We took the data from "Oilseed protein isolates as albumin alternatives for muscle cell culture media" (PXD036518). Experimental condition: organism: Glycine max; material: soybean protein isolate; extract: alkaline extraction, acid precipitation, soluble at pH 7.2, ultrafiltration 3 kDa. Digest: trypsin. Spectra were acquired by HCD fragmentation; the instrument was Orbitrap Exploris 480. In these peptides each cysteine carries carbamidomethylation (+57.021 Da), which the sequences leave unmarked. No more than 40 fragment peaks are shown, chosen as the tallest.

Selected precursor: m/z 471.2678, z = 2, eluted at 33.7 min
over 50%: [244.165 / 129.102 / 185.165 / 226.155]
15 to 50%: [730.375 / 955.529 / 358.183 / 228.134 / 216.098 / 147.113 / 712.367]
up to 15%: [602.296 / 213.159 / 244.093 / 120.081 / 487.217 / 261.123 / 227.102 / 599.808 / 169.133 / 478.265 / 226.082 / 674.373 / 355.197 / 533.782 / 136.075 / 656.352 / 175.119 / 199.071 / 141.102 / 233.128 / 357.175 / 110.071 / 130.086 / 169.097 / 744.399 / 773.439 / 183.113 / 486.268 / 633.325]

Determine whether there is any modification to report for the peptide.
The answer is no.

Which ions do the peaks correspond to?
147.113 is y1+ +K, 244.165 is y2+ +P, 674.373 is y6+, 773.439 is y7+ +V, 169.097 is b2+ +AP, 129.102 is y1-H2O+, 130.086 is y1-NH3+, 226.155 is y2-H2O+, 355.197 is y3-H2O+, 141.102 is a2+

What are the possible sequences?
APVLSTEPK (0.99)

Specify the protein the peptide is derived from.
Low-temperature-induced 65 kDa protein (PM39, K7LDT9, Glycine max), residues 386 to 394.

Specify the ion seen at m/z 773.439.
That's y7+ at m/z 773.439, in other words the last 7 residues (VLSTEPK), charge 1+.

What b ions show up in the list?
b2.

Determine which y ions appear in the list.
y1, y2, y6 and y7.